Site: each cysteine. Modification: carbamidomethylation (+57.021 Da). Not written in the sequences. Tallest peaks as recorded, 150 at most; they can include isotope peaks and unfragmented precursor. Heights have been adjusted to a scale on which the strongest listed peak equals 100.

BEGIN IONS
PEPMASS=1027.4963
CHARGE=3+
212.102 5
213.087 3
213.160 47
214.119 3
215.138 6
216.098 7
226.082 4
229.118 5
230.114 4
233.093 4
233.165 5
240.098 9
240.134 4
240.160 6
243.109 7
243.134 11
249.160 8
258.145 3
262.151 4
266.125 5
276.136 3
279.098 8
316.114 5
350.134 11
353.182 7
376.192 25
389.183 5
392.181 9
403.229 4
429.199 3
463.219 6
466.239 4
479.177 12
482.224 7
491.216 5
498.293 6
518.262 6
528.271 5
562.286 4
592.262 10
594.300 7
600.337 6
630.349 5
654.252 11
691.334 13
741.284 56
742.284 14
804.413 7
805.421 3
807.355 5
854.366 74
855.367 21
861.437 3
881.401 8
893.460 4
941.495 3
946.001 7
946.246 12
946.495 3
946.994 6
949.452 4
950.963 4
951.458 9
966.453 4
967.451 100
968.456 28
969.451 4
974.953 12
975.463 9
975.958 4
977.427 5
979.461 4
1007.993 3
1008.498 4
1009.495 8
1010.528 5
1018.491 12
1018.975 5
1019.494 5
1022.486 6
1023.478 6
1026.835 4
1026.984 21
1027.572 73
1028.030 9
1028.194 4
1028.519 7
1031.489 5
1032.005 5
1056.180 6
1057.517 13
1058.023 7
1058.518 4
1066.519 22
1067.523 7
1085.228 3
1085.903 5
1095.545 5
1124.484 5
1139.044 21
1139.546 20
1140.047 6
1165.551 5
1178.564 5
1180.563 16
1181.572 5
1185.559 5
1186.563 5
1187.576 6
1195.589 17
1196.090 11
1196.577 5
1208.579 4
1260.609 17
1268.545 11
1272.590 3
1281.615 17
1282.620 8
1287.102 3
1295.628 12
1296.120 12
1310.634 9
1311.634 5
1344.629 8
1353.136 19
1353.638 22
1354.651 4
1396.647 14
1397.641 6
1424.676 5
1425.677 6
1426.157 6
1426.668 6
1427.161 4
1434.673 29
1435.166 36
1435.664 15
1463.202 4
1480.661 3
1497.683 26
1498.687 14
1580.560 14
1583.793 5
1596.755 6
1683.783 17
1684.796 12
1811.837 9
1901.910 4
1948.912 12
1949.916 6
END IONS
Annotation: y_8 at 967.451, y_7 at 854.366, y_6 at 741.284, b_2 at 213.160, y_25^2 isotope at 1435.166, y_25^2 at 1434.673, y_8 isotope at 968.456, y_13 at 1497.683, y_3 at 376.192, y_9 at 1066.519, b_24^2 isotope at 1353.638, y_20^2 at 1139.044, y_7 isotope at 855.367, y_20^2 isotope at 1139.546, b_24^2 at 1353.136, y_15 at 1683.783, y_21^2 at 1195.589, y_11 at 1281.615, y_10 at 1180.563, y_25^2 2nd isotope at 1435.664, y_13 isotope at 1498.687, y_12 at 1396.647, y_6 isotope at 742.284, b_6 at 691.334, b_19^2 at 1057.517, int YDAE at 479.177, y_17 at 1948.912, b_23^2 at 1295.628, y_17^2 at 974.953, y_15 isotope at 1684.796, b_23^2 isotope at 1296.120, int YDA at 350.134, int EI at 243.134, y_5 at 654.252, y_21^2 isotope at 1196.090, y_17^2 isotope at 975.463, b_17^2 isotope at 951.458, y_16 at 1811.837, int LYD at 392.181, int YD at 279.098, y_11 isotope at 1282.620, b_24-NH3^2 at 1344.629, int SQ at 216.098, y_9 isotope at 1067.523, b_19^2 isotope at 1058.023, b_7 at 804.413, y_12 isotope at 1397.641, int LYDA at 463.219, y_18-H2O^2 at 1022.486, y_25-NH3^2 isotope at 1426.668, y_25-H2O^2 at 1425.677, y_17 isotope at 1949.916, y_14 at 1596.755, y_25-NH3^2 at 1426.157, y_20^2 2nd isotope at 1140.047, int EI-CO at 215.138, b_14 at 1583.793, y_19^2 at 1095.545, y_10 isotope at 1181.572, int DAE at 316.114, y_4 at 491.216, int HQ at 266.125, y_21-H2O^2 at 1186.563, y_18^2 at 1031.489, int SQIH at 466.239, y_17^2 2nd isotope at 975.958, y_17-NH3^2 at 966.453, b_19^2 2nd isotope at 1058.518, b_18^2 isotope at 1008.498, y_2 at 262.151, y_25-NH3^2 2nd isotope at 1427.161, b_17^2 at 950.963, y_8-H2O at 949.452, b_5 at 562.286, y_8 2nd isotope at 969.451, int DAEI at 429.199, int NV at 214.119, b_23-NH3^2 at 1287.102, y_13-NH3 at 1480.661, b_7 isotope at 805.421, b_18^2 at 1007.993
Candidates:
1) VLYDAEISQIHQSVTDTNVILSM[Dioxidation]DNSR	very likely
Calculated monoisotopic mass: 3079.4768 Da
Precursor mass error: -3.2 ppm
Bond coverage: 22 of 26
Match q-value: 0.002
Protein match: Keratin, type II cytoskeletal 2 epidermal (KRT2, P35908)
Organism: Homo sapiens
Measured neutral mass: 3079.467 Da

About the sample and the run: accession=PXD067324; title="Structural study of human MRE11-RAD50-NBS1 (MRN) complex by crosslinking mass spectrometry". The sample was sourced from Homo sapiens. The sample: material: purified recombinant MRN complex with ATM and DNA; strain: Expi293F (expression host); treatment: BS3 crosslinking with 80 bp dsDNA, ATP and ATM; extract: in-gel trypsin digest. Peptides were generated by digestion with trypsin. The data come from Orbitrap Exploris 480. The software merged each recognised isotope cluster into one peak at charge 1.